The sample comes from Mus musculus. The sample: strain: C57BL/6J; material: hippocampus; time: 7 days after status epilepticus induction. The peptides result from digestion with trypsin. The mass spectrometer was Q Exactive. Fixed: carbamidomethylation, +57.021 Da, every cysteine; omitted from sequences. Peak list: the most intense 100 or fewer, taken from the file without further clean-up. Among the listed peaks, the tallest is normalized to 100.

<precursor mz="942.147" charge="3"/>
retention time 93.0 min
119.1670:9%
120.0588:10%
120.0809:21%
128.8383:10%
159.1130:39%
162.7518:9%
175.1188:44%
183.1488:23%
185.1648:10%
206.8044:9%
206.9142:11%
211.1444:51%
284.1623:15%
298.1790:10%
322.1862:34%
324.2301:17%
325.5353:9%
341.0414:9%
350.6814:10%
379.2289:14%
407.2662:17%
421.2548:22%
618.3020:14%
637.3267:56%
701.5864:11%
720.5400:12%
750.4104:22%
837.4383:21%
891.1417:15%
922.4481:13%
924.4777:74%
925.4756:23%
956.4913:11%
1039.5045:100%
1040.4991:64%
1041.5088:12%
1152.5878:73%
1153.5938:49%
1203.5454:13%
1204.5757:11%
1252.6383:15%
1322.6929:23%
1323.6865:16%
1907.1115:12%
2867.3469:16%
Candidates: {"SVPLLTSLSEDCSLAVLDSSLSEVFR": "probable, 90%"}
Mods: only the fixed ones
Monoisotopic mass: 2823.4212 Da
Protein's organism: Mus musculus
Neutral mass: 2823.419 Da
Specificity: one end was not made by the enzyme
Assigned peaks: 120.08 [F immonium], 159.11 [a2], 175.12 [y1], 183.15 [internal-PL-CO], 211.14 [internal-PL], 284.16 [b3], 322.19 [y2], 324.23 [internal-PLL], 379.23 [b4-H2O], 421.25 [y3], 637.33 [y5], 750.41 [y6], 837.44 [y7], 924.48 [y8], 925.48 [y8 iso1], 1039.50 [y9], 1040.50 [y9 iso1], 1041.51 [y9 iso2], 1152.59 [y10], 1153.59 [y10 iso1], 1322.69 [y12], 1323.69 [y12 iso1]